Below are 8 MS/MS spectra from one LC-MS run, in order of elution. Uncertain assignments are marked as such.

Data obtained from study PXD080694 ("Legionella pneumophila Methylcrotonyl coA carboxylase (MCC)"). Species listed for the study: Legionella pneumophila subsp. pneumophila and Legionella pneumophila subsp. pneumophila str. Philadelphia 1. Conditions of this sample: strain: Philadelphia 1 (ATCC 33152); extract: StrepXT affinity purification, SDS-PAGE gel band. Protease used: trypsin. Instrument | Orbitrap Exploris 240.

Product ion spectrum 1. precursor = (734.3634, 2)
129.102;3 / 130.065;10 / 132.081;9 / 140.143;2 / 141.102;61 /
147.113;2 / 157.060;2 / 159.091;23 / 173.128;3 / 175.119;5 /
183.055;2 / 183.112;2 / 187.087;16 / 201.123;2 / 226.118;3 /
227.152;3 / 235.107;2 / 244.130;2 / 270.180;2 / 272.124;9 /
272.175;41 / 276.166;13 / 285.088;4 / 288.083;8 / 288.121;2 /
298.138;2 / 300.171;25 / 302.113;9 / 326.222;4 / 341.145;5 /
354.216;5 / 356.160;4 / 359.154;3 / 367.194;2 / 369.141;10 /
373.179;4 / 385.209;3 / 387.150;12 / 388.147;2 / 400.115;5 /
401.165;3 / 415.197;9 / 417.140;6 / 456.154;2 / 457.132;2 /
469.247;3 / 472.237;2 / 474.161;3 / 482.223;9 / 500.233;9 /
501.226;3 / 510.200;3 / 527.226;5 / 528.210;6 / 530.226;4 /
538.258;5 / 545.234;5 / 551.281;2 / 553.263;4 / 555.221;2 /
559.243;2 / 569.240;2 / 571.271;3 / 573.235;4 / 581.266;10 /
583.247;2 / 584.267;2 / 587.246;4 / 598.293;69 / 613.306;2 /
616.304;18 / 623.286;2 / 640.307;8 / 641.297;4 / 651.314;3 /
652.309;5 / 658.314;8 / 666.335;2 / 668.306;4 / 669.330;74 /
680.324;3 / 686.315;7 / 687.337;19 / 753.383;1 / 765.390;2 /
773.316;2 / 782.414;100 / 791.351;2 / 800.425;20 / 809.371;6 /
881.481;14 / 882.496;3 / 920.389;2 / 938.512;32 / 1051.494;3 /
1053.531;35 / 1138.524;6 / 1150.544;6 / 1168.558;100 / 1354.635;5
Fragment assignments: none made
ID: no confident match

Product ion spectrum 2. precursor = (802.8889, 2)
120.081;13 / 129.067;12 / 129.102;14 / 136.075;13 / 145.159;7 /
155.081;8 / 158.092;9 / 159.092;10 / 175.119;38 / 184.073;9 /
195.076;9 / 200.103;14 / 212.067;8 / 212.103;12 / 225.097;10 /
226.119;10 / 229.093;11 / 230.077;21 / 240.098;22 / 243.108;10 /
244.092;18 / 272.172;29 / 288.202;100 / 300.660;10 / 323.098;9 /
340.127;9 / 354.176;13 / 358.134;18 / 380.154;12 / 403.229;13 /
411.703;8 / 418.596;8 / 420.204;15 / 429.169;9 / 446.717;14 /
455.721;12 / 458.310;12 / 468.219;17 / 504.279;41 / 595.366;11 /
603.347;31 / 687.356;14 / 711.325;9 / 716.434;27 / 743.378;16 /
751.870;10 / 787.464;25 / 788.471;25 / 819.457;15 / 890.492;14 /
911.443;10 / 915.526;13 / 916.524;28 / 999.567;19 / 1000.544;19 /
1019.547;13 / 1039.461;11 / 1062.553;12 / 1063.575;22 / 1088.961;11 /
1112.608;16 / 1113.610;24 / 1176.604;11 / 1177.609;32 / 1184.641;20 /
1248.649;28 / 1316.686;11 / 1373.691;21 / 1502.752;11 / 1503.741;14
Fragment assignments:
  288.202 y2
  504.279 y4
  175.119 y1
  603.347 y5
  716.434 y6
  788.471 y7 iso1
  787.464 y7
  230.077 b2
  358.134 b3
  1112.608 y10-CH4SO
  915.526 y8
  403.229 y3
  1062.553 y9
  1176.604 y10
  340.127 b3-H2O
  158.092 y1-NH3
  429.169 b4
  212.067 b2-H2O
ID: N[Deamidated]NQANM[Oxidation]QALVTDLR, 0.45; NN[Deamidated]QANM[Oxidation]QALVTDLR, 0.40; NNQ[Deamidated]ANM[Oxidation]QALVTDLR, 0.15
The fragments leave the site open.
Protein's organism: Legionella pneumophila

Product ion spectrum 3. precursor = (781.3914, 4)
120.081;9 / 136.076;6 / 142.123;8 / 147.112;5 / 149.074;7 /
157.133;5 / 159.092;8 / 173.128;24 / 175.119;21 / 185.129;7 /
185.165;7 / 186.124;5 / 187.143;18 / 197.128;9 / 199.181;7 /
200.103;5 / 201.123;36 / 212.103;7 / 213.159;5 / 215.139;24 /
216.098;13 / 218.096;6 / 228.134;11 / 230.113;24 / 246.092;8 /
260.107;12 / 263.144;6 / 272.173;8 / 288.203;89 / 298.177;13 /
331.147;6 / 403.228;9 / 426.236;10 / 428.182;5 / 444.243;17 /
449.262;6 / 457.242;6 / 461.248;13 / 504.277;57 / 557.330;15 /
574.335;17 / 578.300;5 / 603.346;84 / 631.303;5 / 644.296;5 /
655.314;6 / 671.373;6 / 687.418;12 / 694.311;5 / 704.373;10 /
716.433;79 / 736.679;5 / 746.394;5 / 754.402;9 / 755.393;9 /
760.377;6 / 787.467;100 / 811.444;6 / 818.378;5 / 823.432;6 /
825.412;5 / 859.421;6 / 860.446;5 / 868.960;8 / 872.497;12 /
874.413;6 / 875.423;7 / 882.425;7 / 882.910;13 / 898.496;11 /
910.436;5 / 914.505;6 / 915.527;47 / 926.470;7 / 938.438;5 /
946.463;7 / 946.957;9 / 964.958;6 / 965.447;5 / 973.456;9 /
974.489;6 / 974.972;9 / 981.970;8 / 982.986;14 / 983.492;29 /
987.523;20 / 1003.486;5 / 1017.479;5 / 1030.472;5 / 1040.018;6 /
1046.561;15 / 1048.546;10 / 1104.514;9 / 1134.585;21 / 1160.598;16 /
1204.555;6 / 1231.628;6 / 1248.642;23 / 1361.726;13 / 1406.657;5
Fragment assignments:
  787.467 y7
  288.203 y2
  603.346 y5
  716.433 y6
  504.277 y4
  915.527 y8
  201.123 internal VT
  173.128 internal VT-CO
  215.139 b2
  230.113 internal TQ
  175.119 y1
  187.143 a2
  444.243 b4
  1160.598 y10
  557.330 b5
  1046.561 y9
  216.098 internal NT
  298.177 b3-H2O
  260.107 internal MQ
  898.496 y8-NH3
  228.134 internal IN
  426.236 b4-H2O
  755.393 b7-NH3
  120.081 immonium F
  973.456 b17-NH3++
  946.957 b16++ iso1
  754.402 b7-H2O
  197.128 b2-H2O
  1104.514 b19++
  403.228 y3
  981.970 b17++
  246.092 internal NM
  185.165 internal LV-CO
  212.103 internal TQ-H2O
  185.129 internal AL
  946.463 b16++
  882.425 b15++
  1231.628 y11
  449.262 y8-H2O++
  671.373 b6
  457.242 internal TQIN
  218.096 internal NM-CO
  1030.472 b18-NH3++
  200.103 internal QA
  157.133 internal AL-CO
  825.412 b14++
  213.159 internal LV
ID: LTTQINTSSQEFK[Carbamidomethyl]NNQANMQALVTDLR, 0.60; LTTQINTSSQE[Carbamidomethyl]FKNNQANMQALVTDLR, 0.15
The fragments leave the site open.

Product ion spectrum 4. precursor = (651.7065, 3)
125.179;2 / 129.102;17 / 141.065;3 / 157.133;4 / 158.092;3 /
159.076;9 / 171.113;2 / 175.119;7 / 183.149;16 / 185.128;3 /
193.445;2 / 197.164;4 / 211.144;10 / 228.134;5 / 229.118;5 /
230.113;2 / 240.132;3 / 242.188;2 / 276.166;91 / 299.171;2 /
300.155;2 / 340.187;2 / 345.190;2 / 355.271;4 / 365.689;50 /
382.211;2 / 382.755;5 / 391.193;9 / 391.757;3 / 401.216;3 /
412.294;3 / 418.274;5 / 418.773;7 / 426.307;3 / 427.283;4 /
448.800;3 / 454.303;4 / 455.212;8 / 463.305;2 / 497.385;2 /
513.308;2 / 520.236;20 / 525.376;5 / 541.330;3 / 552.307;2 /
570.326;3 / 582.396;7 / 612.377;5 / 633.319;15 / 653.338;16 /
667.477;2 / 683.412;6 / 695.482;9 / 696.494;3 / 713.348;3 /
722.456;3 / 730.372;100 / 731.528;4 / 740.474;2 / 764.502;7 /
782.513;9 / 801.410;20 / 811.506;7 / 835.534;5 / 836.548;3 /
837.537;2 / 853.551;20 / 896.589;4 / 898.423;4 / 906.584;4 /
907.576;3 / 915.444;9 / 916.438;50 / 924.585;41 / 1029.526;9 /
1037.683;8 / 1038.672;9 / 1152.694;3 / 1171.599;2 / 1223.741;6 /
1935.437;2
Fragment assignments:
  730.372 y6
  276.166 y2
  365.689 y6++
  916.438 y8
  924.585 b10
  801.410 y7
  520.236 y4
  853.551 b9
  183.149 internal PI-CO
  633.319 y5
  211.144 internal PI
  782.513 b8
  391.193 y3
  695.482 b7
  159.076 internal SA
  1029.526 y9
  455.212 internal PIED
  1037.683 b11
  175.119 y1
  582.396 b6
  764.502 b8-H2O
  418.773 b9-NH3++
  1223.741 b13
  418.274 b9-H2O++
  229.118 internal LN[Deamidated]
  835.534 b9-H2O
  525.376 b5
  382.755 b8-H2O++
  228.134 internal GLG
  612.377 b13++
  427.283 b9++
  898.423 y8-H2O
  157.133 internal AL-CO
  355.271 b3
  906.584 b10-H2O
  896.589 a10
  141.065 internal SA-H2O
  713.348 y6-NH3
  1152.694 b12
  391.757 b8++
  185.128 internal AL
  158.092 y1-NH3
  401.216 y7++
  907.576 b10-NH3
  412.294 b4
  300.155 internal ALN[Deamidated]
  340.187 internal PIE
  242.188 b2
  1171.599 y11
  171.113 internal LG
  230.113 internal SAA
ID: KILGLGLSAALN[Deamidated]APIEDTR, 0.99
PTMs: deamidation on N12 | Error: +1.8 ppm | Backbone bonds with an ion: 17 of 18 | Protein's organism: Legionella pneumophila

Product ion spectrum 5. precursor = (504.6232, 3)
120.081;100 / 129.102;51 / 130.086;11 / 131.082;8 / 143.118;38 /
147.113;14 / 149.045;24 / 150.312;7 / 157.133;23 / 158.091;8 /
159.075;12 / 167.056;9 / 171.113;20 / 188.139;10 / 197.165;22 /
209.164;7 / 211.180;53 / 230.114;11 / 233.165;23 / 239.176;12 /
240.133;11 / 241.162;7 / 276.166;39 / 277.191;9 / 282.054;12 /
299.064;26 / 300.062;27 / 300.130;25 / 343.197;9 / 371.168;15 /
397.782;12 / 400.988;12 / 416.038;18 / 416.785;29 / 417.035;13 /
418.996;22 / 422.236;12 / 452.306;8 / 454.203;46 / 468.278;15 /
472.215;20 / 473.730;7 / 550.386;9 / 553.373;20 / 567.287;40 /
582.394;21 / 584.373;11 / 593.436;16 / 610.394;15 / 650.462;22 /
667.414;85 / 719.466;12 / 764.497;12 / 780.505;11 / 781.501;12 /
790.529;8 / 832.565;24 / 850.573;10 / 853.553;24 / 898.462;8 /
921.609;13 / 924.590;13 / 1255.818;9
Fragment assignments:
  120.081 immonium F
  667.414 y7
  129.102 y1-H2O
  454.203 b4-H2O
  567.287 b5-H2O
  300.130 b2
  553.373 y5
  472.215 b4
  610.394 y6
  371.168 b3
  147.113 y1
  780.505 y8
  130.086 y1-NH3
  277.191 y5++
ID: [Carbamidomethyl]-NQATIFLGGPPLVK, 0.75

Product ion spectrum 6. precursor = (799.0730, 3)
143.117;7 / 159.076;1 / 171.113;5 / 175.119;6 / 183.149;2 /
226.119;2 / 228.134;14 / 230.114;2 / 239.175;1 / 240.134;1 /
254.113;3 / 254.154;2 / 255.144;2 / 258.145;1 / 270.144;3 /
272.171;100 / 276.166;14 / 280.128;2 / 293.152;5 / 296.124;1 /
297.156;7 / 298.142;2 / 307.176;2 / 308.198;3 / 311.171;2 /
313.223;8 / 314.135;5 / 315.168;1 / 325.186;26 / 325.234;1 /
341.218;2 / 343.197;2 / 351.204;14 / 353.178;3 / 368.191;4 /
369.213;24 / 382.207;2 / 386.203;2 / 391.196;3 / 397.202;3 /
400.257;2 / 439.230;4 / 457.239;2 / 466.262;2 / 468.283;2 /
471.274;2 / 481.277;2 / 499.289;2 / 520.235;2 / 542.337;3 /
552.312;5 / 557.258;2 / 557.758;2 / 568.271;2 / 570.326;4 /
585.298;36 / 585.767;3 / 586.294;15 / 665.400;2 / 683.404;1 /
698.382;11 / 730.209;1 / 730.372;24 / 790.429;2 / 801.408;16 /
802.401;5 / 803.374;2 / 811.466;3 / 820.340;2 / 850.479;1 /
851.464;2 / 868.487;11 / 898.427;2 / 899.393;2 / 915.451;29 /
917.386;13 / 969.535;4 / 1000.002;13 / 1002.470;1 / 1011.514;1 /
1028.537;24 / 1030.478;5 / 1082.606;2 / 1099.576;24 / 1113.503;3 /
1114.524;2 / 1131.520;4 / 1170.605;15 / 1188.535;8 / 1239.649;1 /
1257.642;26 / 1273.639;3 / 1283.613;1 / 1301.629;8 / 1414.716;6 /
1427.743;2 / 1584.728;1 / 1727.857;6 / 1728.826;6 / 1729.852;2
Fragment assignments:
  272.171 y2
  585.298 y5
  1000.002 y18++
  698.382 y6
  868.487 y8
  175.119 y1
  293.152 y5++
  314.135 internal PTD
  969.535 y9
  811.466 y7
  308.198 internal PPL
  270.144 a3
  298.142 b3
  568.271 y5-NH3
  255.144 y2-NH3
  280.128 b3-H2O
  851.464 y8-NH3
  296.124 internal PTD-H2O
  1584.728 b15
  850.479 y8-H2O
ID: VDT[Dehydrated]VPPLYDSEDLTGIIPTDPR, 0.20; VD[Dehydrated]TVPPLYDSEDLTGIIPTDPR, 0.20
The fragments leave the site open.

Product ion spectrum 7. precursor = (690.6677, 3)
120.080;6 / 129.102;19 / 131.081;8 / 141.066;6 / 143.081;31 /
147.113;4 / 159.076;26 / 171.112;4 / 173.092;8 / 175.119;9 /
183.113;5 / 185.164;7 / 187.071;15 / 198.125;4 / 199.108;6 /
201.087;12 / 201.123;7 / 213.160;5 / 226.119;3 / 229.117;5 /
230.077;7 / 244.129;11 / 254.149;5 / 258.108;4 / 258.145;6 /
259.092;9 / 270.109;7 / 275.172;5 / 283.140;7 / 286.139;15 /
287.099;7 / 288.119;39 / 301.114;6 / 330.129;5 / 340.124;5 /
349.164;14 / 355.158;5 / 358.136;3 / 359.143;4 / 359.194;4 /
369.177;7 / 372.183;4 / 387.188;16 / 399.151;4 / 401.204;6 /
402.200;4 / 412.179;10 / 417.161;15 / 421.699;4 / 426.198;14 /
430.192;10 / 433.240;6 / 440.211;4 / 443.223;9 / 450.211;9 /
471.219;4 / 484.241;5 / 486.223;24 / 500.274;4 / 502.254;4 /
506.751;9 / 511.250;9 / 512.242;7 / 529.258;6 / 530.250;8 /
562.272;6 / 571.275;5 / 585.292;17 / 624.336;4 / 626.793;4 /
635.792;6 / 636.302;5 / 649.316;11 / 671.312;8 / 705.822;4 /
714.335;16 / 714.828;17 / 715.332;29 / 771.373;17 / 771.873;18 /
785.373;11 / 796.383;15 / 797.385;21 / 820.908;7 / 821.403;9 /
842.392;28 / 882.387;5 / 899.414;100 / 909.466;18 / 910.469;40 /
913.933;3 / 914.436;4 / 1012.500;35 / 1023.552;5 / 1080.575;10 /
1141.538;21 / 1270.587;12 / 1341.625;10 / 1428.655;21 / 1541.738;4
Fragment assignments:
  899.414 y8
  288.119 internal TGE
  1012.500 y9
  143.081 b2
  715.332 y13++ iso1
  842.392 y7
  159.076 internal TG
  486.223 y3
  1428.655 y13
  1141.538 y10
  771.873 y14++ iso1
  585.292 y4
  714.828 y13++
  771.373 y14++
  387.188 internal TGEV
  714.335 y5
  417.161 internal SAEE
  286.139 internal GEV
  187.071 internal GE
  349.164 y2
  1270.587 y11
  201.087 internal AE
  785.373 y6
  244.129 b3
  1341.625 y12
  412.179 b5-H2O
  430.192 b5
  450.211 y8++
  175.119 y1
  506.751 y9++
  821.403 y15++ iso1
  511.250 b6-H2O
  259.092 internal EE
  671.312 y12++
  131.081 internal TG-CO
  173.092 internal AT
  283.140 b4-H2O
  201.123 internal IS
  185.164 internal VI-CO
  270.109 internal TGE-H2O
  820.908 y15++
  635.792 y11++
  401.204 internal ISAE
  529.258 b6
  562.272 y10-H2O++
  141.066 internal TG-H2O
  229.117 internal EV
  330.129 internal AEE
  213.160 internal VI
  882.387 y8-NH3
  183.113 internal IS-H2O
  571.275 y10++
  914.436 y17++ iso1
  624.336 b7-H2O
  171.112 internal LG
  1541.738 y14
  258.108 internal GAE
  421.699 y7++
  402.200 a5
  705.822 y13-H2O++
  626.793 y11-H2O++
  913.933 y17++
  226.119 b3-H2O
ID: AATGEVISAEELGGAEVHC[Propionamide]R, 0.75

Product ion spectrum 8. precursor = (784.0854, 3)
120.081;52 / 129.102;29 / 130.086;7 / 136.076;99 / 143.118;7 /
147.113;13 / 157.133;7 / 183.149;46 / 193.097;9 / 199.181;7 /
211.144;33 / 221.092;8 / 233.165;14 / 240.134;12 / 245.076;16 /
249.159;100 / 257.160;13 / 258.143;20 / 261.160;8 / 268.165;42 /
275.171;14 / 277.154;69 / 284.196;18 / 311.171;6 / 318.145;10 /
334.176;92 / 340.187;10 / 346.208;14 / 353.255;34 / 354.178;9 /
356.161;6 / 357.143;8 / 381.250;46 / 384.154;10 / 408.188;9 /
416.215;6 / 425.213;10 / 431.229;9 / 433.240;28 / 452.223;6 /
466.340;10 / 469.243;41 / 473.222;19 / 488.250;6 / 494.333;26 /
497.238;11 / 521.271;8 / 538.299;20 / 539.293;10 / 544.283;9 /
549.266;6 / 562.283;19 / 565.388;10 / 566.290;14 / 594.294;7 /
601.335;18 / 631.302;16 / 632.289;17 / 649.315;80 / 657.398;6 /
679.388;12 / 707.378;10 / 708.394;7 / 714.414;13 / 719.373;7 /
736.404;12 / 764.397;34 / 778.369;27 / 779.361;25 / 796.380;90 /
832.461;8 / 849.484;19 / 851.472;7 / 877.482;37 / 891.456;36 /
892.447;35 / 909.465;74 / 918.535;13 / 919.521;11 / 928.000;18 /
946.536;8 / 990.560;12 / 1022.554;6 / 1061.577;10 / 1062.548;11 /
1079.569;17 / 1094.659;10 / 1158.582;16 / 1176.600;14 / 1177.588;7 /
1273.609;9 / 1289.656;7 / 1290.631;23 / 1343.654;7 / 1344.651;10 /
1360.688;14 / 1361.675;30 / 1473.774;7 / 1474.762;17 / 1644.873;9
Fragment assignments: none made
ID: no confident match